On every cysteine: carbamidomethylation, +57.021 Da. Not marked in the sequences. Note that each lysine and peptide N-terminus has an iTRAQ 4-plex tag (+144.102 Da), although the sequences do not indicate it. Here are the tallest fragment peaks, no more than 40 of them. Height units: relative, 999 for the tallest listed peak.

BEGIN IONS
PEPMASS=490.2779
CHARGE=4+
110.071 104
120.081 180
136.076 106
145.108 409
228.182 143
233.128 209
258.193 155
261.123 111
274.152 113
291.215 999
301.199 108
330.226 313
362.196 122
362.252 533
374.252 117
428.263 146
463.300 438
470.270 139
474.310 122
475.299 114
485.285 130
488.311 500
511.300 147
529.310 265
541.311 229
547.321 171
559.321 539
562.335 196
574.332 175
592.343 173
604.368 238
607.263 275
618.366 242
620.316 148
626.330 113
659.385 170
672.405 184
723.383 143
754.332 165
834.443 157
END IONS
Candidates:
1. ISTTVGKPYMETAK - high
Mods: only the fixed ones
Chemical formula: C79[13C]9H148N19[15N]3O25S
Calculated monoisotopic mass: 1957.0920 Da
Intensity explained: 59%
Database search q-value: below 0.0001
From protein: Actin-like protein 7A (Actl7a, Q9QY84)
Residues: 100-113
Organism: Mus musculus
Observed mass: 1957.082 Da
Order not fixed by the main ion series: S2-T4, V5-K7, P8-Y9
Annotation:
136.08  imm(Y)
145.11  tag ion
233.13  internal PY-CO
258.19  b1
261.12  internal PY
291.22  y1
330.23  internal GK
362.20  y5^2
362.25  y2
428.26  b3-H2O
463.30  y3
488.31  b7^2
529.31  b4-H2O
547.32  b4
574.33  y4-H2O
592.34  y4
618.37  b9^2
723.38  y5
834.44  b13^2

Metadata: organism=Mus musculus. Sample conditions: material: sperm; itraq mix: Cmtm4 knockout and wild type. Enzyme used for proteolysis: trypsin. Spectra were acquired on Q Exactive.